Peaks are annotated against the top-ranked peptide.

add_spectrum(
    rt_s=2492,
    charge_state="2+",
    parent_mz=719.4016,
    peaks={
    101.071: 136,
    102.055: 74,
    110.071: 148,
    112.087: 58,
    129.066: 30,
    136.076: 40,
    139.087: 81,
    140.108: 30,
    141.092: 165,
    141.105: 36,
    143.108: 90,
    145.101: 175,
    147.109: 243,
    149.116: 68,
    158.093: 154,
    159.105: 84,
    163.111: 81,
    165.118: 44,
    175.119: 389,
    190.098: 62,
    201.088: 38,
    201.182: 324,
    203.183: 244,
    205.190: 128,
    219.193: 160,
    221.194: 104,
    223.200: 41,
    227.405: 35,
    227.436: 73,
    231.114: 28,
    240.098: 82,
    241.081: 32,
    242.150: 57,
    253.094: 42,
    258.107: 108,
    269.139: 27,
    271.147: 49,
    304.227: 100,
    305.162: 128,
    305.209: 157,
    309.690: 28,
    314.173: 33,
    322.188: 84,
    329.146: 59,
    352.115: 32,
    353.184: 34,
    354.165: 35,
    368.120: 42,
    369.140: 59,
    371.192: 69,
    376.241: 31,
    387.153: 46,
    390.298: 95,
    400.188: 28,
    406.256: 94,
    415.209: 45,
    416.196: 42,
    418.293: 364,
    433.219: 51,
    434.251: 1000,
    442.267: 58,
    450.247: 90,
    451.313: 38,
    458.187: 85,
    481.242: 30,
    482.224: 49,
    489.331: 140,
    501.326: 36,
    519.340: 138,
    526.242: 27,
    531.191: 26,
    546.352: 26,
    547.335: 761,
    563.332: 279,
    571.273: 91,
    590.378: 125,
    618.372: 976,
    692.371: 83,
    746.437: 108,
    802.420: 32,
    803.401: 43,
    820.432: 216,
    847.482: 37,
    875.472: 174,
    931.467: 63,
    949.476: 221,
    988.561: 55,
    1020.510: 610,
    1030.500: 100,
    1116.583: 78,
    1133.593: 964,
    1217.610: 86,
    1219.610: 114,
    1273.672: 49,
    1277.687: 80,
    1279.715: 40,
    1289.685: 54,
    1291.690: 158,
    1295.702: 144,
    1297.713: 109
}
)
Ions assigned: 175.119 is y1, 322.188 is y2, 450.247 is y3, 563.332 is y4, 692.371 is y5, 820.432 is y6, 949.476 is y7, 1020.510 is y8, 418.293 is b1, 489.331 is b2, 618.372 is b3, 746.437 is b4, 875.472 is b5, 988.561 is b6, 158.093 is y1-NH3, 305.162 is y2-NH3, 433.219 is y3-NH3, 802.420 is y6-H2O, 803.401 is y6-NH3, 931.467 is y7-H2O, 390.298 is a1, 590.378 is a3, 847.482 is a5, 329.146 is internal-AEQ, 353.184 is internal-QEL-H2O, 369.140 is internal-EQE-H2O, 371.192 is internal-QEL, 387.153 is internal-EQE, 458.187 is internal-AEQE, 101.071 is imm. Q, 102.055 is imm. E, 112.087 is imm. R-NH3
Shortlist:
- (+304.21)-LAEQELQFR | firm, 99%
PTMs: an iTRAQ 8-plex tag on the N-terminus
Elemental formula: C57[13C]7H104N17[15N]O19
Precursor error: -3.0 ppm
Cleavages seen: 8 of 8

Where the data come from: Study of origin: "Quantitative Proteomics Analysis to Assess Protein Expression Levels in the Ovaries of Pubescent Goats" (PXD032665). Organism of origin: Capra hircus. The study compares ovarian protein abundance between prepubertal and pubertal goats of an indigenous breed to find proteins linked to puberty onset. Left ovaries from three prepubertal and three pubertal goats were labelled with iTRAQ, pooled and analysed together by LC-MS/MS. Experimental condition: strain: Anhui white goat; material: ovary; itraq mix: prepubertal and pubertal ovaries. Proteolysis was carried out with trypsin. MS instrument: Q Exactive HF.